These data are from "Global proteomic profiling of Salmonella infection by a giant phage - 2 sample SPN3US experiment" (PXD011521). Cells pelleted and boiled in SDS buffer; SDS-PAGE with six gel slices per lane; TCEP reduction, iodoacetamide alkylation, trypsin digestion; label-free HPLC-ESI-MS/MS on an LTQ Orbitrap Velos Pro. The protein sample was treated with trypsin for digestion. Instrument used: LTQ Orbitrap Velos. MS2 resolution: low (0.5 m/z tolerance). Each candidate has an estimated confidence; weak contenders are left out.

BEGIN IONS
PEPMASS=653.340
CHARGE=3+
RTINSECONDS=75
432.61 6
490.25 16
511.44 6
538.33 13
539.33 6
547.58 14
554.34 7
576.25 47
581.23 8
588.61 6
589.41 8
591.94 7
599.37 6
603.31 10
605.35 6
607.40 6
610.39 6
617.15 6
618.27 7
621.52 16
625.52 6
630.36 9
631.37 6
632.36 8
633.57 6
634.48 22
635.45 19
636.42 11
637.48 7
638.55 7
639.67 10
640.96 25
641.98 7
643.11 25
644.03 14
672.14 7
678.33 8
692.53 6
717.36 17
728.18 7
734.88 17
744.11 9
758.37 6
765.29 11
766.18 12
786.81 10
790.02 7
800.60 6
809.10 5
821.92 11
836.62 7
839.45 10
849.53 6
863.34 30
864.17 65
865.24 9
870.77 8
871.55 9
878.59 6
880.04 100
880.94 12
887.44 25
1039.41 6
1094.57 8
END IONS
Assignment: AIMIAHTLGN[Deamidated]AFNLSEVR - 0.90
Mods: deamidation on N10 | Calculated monoisotopic mass: 1957.0091 Da | Share of listed intensity explained: 27% | Bonds covered: 8 of 17 | Observed mass: 1956.998 Da | Stretches of unproven order: A1-I2, A5-L8, G9-A11, S15-R18
Matched peaks: y4 at 490.25 | y10++ at 554.34 | y5 at 603.31 | b12++ at 621.52 | b13++ at 678.33 | y6 at 717.36 | b14++ at 734.88 | y14++ at 765.29 | y15++ at 821.92 | y7 at 864.17 | y7 isotope at 865.24 | y16++ at 887.44 | b11 at 1094.57